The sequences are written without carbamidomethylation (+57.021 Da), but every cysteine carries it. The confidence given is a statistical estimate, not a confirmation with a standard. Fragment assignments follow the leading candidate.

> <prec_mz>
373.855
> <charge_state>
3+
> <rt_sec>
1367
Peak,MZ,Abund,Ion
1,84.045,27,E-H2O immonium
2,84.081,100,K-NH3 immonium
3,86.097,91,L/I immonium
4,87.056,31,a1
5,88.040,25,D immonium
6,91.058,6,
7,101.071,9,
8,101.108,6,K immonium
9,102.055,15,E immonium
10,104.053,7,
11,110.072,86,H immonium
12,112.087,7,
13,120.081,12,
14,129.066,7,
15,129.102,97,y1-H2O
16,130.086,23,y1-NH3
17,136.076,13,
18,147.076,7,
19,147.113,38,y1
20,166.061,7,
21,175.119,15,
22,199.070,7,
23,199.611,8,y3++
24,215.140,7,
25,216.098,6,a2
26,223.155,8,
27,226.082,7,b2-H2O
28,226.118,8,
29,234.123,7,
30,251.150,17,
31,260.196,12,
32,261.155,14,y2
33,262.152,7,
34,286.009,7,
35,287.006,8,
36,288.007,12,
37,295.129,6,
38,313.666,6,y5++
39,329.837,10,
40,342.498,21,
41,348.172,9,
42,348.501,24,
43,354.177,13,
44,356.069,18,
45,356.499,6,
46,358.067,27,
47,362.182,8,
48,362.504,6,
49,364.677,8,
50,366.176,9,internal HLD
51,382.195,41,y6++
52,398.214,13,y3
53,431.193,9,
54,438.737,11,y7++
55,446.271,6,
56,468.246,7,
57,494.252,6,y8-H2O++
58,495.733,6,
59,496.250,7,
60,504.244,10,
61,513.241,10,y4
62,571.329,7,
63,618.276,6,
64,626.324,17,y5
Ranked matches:
1) NELHLDHNK (prob. 99%)
Modified residues: none | Monoisotopic mass: 1118.5469 Da | Explained intensity: 63% | Backbone bonds with an ion: 7 of 8 | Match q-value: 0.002 | Organism: Homo sapiens | Neutral mass: 1118.543 Da | Order not fixed by the main ion series: N1-E2

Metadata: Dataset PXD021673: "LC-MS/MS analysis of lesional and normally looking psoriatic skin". Source organism: Homo sapiens. Recorded for this sample: material: healthy skin; clinical group: healthy volunteer. Enzyme: trypsin. The mass spectrometer used was Q Exactive, with HCD as the fragmentation method.